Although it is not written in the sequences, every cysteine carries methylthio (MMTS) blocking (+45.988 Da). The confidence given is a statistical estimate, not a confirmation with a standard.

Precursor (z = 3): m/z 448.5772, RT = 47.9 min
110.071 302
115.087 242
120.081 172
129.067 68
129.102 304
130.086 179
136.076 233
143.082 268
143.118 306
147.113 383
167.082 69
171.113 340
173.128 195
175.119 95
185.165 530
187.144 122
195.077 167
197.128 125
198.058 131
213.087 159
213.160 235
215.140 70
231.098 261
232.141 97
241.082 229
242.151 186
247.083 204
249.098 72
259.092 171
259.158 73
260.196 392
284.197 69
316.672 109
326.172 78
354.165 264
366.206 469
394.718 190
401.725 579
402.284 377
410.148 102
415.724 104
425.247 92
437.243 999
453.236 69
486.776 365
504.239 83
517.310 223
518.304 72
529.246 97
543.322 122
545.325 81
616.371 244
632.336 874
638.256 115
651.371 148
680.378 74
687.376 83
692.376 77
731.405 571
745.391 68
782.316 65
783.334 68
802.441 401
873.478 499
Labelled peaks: 115.087 = internal AA-CO, 129.102 = y1-H2O, 130.086 = y1-NH3, 143.082 = internal AA, 143.118 = internal VA-CO, 147.113 = y1, 171.113 = internal VA, 185.165 = internal LV-CO, 213.160 = internal LV, 231.098 = a2, 241.082 = b2-H2O, 242.151 = internal VAA, 259.092 = b2, 259.158 = y4++, 284.197 = internal LVA, 316.672 = y5++, 354.165 = b3-H2O, 366.206 = y6++, 401.725 = y7++, 402.284 = y3, 437.243 = y8++, 453.236 = b4-H2O, 486.776 = y9++, 517.310 = y4, 543.322 = y10++, 632.336 = y5, 731.405 = y6, 802.441 = y7, 873.478 = y8
Peptide matches: {"EELVAAVDDVRK": "secure"}
Modifications: none
Calculated mass: 1342.7092 Da
Error: +0.4 ppm
Intensity explained: 68%
Cleavages seen: 9 of 11
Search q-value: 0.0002
Neutral mass: 1342.710 Da

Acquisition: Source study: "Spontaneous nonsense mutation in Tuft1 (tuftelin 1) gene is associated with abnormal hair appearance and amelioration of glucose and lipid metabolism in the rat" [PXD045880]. The biological material was derived from Rattus norvegicus. Experimental condition: strain: BXH6 recombinant inbred; material: liver; genotype: wild type. The digestion used trypsin. Fragmentation: HCD; instrument: Orbitrap Exploris 480.